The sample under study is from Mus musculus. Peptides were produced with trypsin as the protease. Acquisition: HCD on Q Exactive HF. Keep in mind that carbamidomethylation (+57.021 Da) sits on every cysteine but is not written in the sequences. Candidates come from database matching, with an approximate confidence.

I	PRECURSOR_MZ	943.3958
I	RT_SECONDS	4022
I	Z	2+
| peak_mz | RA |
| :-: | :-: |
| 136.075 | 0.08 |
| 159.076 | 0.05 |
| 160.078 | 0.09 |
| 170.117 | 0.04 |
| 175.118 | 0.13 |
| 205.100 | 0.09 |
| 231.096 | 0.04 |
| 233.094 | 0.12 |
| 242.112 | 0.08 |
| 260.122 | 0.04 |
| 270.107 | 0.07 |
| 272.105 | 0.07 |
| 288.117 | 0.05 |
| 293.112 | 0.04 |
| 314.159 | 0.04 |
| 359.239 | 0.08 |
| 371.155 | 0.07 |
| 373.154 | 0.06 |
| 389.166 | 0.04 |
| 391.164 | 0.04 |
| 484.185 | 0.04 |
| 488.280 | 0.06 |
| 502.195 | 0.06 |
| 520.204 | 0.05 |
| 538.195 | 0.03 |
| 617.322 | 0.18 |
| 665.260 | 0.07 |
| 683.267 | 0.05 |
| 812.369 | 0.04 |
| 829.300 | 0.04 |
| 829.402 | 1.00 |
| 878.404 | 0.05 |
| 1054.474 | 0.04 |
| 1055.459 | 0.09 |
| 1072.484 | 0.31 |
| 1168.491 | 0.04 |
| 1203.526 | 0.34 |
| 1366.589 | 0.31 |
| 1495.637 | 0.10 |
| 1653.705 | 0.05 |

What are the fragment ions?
{"175.118": "y1", "359.239": "y3", "488.280": "y4", "617.322": "y5", "829.402": "y7", "1072.484": "y9", "1203.526": "y10", "1366.589": "y11", "1495.637": "y12", "1653.705": "y14", "233.094": "b2", "391.164": "b4", "520.204": "b5", "683.267": "b6", "812.369": "y7-NH3", "1054.474": "y9-H2O", "1055.459": "y9-NH3", "272.105": "b3-H2O", "373.154": "b4-H2O", "502.195": "b5-H2O", "665.260": "b6-H2O", "205.100": "a2", "159.076": "TG internal", "231.096": "TE internal", "242.112": "TGT-H2O internal", "260.122": "TGT internal", "270.107": "GTE-H2O internal", "288.117": "GTE internal", "293.112": "EY internal", "389.166": "TGTE internal", "538.195": "YMQD internal", "136.075": "imm. Y"}

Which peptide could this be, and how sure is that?
- MTGTEYMQDPDEEALR: almost certain, 99%

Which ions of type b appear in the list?
b2, b4, b5 and b6.

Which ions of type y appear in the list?
y1, y3, y4, y5, y7, y9, y10, y11, y12 and y14.

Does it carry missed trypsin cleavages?
No missed cleavages.

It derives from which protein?
LIM domain-binding protein 3 (Ldb3, Q9JKS4), residues 278 to 293.